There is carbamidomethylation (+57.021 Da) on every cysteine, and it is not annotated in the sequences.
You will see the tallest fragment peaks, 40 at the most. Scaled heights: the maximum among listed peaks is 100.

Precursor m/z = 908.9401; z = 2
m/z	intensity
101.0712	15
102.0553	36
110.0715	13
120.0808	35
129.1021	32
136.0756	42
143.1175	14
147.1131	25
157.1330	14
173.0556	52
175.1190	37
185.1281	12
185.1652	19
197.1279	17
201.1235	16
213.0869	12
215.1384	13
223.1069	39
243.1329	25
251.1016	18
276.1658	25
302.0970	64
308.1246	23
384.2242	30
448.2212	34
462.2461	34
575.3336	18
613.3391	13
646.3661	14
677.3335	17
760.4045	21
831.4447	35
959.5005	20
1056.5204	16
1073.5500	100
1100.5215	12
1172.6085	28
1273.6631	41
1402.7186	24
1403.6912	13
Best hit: GDELETVNQANALWTR - 0.99
Explained intensity: 62%
Bonds covered: 14 of 15
Source protein: Chaperone protein HtpG (htpG, Q7WQ31)
Organism: Bordetella bronchiseptica
Neutral mass: 1815.866 Da
Assigned peaks:
- y9, 1073.5500
- b3, 302.0970
- b2, 173.0556
- y11, 1273.6631
- y1, 175.1190
- imm(E), 102.0553
- y7, 831.4447
- y3, 462.2461
- y10, 1172.6085
- y2, 276.1658
- int EL, 243.1329
- y12, 1402.7186
- y6, 760.4045
- y8, 959.5005
- y4, 575.3336
- int TV, 201.1235
- y9-NH3, 1056.5204
- imm(Q), 101.0712
- int AL-CO, 157.1330
- y5, 646.3661
- int EL-CO, 215.1384
- int AL, 185.1281

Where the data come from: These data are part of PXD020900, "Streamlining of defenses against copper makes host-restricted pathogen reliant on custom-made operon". Species of origin: Bordetella bronchiseptica. Experimental condition: material: cells; medium: Stainer-Scholte medium. Protein digestion was performed with trypsin. Acquired on Q Exactive.